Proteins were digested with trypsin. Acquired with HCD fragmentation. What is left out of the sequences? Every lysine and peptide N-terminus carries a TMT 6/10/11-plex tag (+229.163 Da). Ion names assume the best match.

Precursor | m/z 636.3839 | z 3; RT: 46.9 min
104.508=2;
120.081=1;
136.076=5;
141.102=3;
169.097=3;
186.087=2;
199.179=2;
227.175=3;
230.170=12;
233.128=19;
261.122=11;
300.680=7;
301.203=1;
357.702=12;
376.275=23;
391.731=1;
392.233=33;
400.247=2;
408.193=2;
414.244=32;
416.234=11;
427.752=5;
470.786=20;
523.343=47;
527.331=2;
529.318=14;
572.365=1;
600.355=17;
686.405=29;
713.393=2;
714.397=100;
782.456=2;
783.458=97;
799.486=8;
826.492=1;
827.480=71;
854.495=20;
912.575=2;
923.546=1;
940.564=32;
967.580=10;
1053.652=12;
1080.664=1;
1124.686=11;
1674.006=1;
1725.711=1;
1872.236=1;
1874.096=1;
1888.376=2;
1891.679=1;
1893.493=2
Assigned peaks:
| m/z | ion |
|---|---|
| 714.397 | b5 |
| 783.458 | y4 |
| 827.480 | b6 |
| 523.343 | y2 |
| 392.233 | y4^2+ |
| 940.564 | b7 |
| 686.405 | y3 |
| 376.275 | y1 |
| 854.495 | y5 |
| 233.128 | int(PY-CO) |
| 600.355 | b4 |
| 529.318 | b3 |
| 230.170 | tag ion |
| 1053.652 | b8 |
| 261.122 | int(PY) |
| 1124.686 | b9 |
| 416.234 | b2 |
| 967.580 | y6 |
| 799.486 | a6 |
| 136.076 | immonium Y |
| 427.752 | y5^2+ |
| 141.102 | int(AP-CO) |
| 227.175 | int(LL) |
| 169.097 | int(AP) |
| 186.087 | int(AN) |
| 912.575 | a7 |
| 199.179 | int(LL-CO) |
| 408.193 | int(PYF) |
| 923.546 | b7-NH3 |
| 120.081 | immonium F |
| 1080.664 | y7 |
Hits:
  ADIANLLLAPYFK, 90%
Mods: only the fixed ones
Molecular formula: C86[13C]8H149N17[15N]2O22
Calculated mass: 1906.1334 Da
Mass error: -1.8 ppm
Bonds covered: 11 of 12
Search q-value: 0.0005
Order not shown by the fragments: A1-D2